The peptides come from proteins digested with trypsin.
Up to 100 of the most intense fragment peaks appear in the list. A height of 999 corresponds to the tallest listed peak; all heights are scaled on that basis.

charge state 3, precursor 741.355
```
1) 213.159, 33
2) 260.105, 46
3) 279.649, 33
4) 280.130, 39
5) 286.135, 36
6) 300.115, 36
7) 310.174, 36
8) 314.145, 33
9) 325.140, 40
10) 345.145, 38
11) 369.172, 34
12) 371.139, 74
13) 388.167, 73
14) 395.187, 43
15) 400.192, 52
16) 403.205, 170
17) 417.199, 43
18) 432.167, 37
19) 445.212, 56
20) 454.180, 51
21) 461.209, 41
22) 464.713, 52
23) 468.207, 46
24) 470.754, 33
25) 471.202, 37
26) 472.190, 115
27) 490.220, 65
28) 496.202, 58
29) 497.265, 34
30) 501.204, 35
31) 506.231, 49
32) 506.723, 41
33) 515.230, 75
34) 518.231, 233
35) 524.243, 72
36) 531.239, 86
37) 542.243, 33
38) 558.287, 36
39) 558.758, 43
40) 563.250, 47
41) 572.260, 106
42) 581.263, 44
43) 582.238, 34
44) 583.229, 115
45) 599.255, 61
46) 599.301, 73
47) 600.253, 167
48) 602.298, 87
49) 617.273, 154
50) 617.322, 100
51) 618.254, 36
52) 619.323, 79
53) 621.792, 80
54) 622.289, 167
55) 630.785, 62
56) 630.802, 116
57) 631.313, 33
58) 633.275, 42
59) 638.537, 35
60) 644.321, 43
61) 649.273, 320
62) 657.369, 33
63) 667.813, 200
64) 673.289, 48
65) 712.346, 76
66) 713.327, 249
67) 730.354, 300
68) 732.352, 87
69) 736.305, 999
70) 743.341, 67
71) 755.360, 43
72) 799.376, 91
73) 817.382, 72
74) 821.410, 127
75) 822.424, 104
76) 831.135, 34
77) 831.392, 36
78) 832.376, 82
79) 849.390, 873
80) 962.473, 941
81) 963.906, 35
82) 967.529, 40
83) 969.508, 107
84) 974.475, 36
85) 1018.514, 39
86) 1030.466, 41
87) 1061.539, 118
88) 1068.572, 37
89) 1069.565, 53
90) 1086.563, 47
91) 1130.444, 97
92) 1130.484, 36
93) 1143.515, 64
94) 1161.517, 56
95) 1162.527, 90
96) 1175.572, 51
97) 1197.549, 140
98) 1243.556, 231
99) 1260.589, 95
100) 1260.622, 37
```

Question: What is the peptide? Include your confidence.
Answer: QMQTQISETNVILSMDNNR
Confidence in the match: almost certain, 99%

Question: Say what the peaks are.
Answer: 213.159 = internal-VI, 260.105 = b2, 325.140 = y5(2+), 371.139 = b3-NH3, 388.167 = b3, 403.205 = y3, 471.202 = b4-H2O, 472.190 = b4-NH3, 501.204 = y4-NH3, 518.231 = y4, 599.255 = b5-H2O, 600.253 = b5-NH3, 617.273 = b5, 649.273 = y5, 712.346 = b6-H2O, 713.327 = b6-NH3, 730.354 = b6, 736.305 = y6, 799.376 = b7-H2O, 817.382 = b7, 849.390 = y7, 962.473 = y8, 1030.466 = b9-NH3, 1061.539 = y9, 1143.515 = b10-H2O, 1161.517 = b10, 1175.572 = y10, 1243.556 = b11-NH3, 1260.589 = b11